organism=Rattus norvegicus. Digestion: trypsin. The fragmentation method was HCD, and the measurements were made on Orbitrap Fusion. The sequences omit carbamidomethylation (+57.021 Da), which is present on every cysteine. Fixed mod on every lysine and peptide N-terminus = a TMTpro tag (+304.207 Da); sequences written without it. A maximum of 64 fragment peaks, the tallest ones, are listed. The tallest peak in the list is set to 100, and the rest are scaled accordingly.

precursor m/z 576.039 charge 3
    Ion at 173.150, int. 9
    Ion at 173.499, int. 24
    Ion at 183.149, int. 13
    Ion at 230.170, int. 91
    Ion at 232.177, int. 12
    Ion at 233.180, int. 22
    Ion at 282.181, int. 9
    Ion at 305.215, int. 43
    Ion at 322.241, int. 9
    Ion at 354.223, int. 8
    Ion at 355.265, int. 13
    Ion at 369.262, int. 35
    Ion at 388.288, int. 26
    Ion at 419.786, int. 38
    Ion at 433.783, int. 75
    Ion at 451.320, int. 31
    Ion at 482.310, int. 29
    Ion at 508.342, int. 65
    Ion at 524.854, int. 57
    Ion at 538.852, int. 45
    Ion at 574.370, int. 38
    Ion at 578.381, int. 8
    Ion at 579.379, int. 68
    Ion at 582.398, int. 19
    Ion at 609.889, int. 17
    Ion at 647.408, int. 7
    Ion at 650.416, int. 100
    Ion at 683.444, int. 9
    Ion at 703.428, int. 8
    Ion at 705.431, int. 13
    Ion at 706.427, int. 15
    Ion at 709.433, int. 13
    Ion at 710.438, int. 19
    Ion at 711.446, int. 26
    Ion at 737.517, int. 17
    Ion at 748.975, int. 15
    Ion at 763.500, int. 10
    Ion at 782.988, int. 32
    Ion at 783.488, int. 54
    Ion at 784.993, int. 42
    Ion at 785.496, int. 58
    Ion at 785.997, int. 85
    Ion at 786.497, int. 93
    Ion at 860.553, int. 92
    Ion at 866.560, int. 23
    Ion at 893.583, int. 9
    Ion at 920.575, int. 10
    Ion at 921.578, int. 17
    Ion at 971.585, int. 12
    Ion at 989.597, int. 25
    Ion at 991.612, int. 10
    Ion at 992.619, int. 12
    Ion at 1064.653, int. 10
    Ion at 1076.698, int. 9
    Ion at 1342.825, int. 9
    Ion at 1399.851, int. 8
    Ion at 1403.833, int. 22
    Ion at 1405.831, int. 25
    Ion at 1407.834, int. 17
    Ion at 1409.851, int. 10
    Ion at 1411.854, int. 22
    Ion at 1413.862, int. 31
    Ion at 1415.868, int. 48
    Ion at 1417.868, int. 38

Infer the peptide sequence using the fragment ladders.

The precursor's neutral mass is 1725.095 Da, given m/z 576.039 and charge 3+.

y series, read from the C-terminus, beginning at water plus a proton (19.018):
y1 451.320: +432.302 = K(+304.21)
y2 508.342: +57.022 = G
y3 579.379: +71.037 = A
y4 650.416: +71.037 = A
y5 763.500: +113.084 = L/I
y6 860.553: +97.053 = P
y7 989.597: +129.044 = E
From the final y ion to the whole peptide (MH+): 736.51 = K(+304.21) with the terminal +304.21

b ladder (N-terminus first), start = proton (1.007):
b1 737.517: +736.510 = K(+304.21) with the terminal +304.21
b2 866.560: +129.043 = E
b4 1076.698: +210.138 = a gap that could be L/I + P

Calculated mass 1725.097 Da; matched peptide KEPIAAGK. Caveat: nothing in these steps tells L from I.

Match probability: 0.99
Fragment matches: y4 at 650.416 | y6 at 860.553 | b2(2+) at 433.783 | y3 at 579.379 | y2 at 508.342 | b4(2+) at 538.852 | cleaved tag at 305.215 | b5(2+) at 574.370 | b1(2+) at 369.262 | y1 at 451.320 | b3(2+) at 482.310 | y7 at 989.597 | b2 at 866.560 | b1 at 737.517 | b6(2+) at 609.889 | y7-H2O at 971.585 | y5 at 763.500 | b4 at 1076.698 | int. PIA at 282.181